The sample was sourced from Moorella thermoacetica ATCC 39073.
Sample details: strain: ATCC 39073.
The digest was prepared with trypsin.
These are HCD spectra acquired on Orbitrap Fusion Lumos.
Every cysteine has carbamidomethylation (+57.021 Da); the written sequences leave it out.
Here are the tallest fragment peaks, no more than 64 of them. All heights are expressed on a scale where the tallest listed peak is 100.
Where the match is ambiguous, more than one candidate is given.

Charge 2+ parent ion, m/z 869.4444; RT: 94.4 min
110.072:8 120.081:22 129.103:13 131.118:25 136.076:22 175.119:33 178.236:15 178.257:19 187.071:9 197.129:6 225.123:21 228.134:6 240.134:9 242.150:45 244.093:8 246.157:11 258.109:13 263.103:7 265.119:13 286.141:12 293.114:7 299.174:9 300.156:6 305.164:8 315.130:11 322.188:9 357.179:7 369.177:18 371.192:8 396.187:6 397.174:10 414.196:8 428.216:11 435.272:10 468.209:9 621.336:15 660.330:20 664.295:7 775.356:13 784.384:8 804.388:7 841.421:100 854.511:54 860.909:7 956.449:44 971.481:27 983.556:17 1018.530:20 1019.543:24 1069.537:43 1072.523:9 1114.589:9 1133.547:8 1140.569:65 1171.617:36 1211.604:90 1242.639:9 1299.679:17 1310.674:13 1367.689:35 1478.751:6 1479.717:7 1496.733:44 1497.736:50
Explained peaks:
120.081 → Imm-F
136.076 → Imm-Y
175.119 → y1
187.071 → int(EG)
225.123 → b2-NH3
228.134 → int(GVA)
242.150 → b2
258.109 → int(QE)
286.141 → int(EGV)
299.174 → int(GVAA)
300.156 → int(ALN[+0.9840])
305.164 → y2-NH3
315.130 → int(QEG)
322.188 → y2
357.179 → int(EGVA)
371.192 → b3
414.196 → int(QEGV)
428.216 → b4
435.272 → y3
621.336 → y5
804.388 → y15-NH3++
841.421 → y7
956.449 → y8
1069.537 → y9
1140.569 → y10
1211.604 → y11
1310.674 → y12
1367.689 → y13
1479.717 → y14-NH3
1496.733 → y14
1497.736 → y14 isotope
Best match: IQEGVAALN[+0.9840]GYGEIFR
Est. probability: 99%
Elemental formula: C78H120N20O25
Calculated mass: 1736.8733 Da
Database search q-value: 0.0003